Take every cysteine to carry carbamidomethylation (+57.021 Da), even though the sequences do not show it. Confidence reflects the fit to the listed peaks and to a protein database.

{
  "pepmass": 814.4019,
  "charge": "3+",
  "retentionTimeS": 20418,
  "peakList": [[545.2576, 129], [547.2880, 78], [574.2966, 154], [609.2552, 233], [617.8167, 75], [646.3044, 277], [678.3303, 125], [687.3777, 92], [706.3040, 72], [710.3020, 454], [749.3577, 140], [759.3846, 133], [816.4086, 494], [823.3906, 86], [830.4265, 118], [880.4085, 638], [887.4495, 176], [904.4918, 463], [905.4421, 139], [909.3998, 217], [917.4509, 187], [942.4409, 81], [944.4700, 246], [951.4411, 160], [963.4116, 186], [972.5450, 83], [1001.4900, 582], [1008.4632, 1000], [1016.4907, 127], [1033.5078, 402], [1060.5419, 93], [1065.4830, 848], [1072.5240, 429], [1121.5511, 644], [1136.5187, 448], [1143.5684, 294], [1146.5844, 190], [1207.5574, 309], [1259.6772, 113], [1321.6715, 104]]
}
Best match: AGLYAAMACVLLAAGGAGLTGEM(ox)EK (0.99)
Molecular formula: C104H173N27O34S3
Calculated mass: 2440.1800 Da
Explained intensity: 75%
Backbone bonds with an ion: 14 of 24
From protein: Anonymous antigen-1 (TGVEG_312630, A0A125YHE8)
Peak annotations:
| m/z | ion |
|---|---|
| 545.2576 | y5-CH4SO+ |
| 547.2880 | b6+ |
| 609.2552 | y5+ |
| 646.3044 | y6-CH4SO+ |
| 678.3303 | b7+ |
| 710.3020 | y6+ |
| 749.3577 | b8+ |
| 759.3846 | y7-CH4SO+ |
| 816.4086 | y8-CH4SO+ |
| 823.3906 | y7+ |
| 880.4085 | y8+ |
| 887.4495 | y9-CH4SO+ |
| 909.3998 | b9+ |
| 944.4700 | y10-CH4SO+ |
| 951.4411 | y9+ |
| 1001.4900 | y11-CH4SO+ |
| 1008.4632 | b10+ |
| 1065.4830 | y11+ |
| 1072.5240 | y12-CH4SO+ |
| 1121.5511 | b11+ |
| 1136.5187 | y12+ |
| 1143.5684 | y13-CH4SO+ |
| 1207.5574 | y13+ |

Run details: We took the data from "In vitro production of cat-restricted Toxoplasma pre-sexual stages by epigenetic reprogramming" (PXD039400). Species in the dataset: Homo sapiens and Toxoplasma gondii RH. Experimental condition: strain: RH AP2XII-1 mAID / AP2XI-2 mAID; material: infected human foreskin fibroblast cells; genotype: AP2XII-1 and AP2XI-2 conditional double knockdown (auxin-inducible degron); treatment: indole-3-acetic acid (AP2 depletion); time: 48 h; medium: DMEM with 10% fetal bovine serum. Cleaved with trypsin. The instrument used was Q Exactive HF.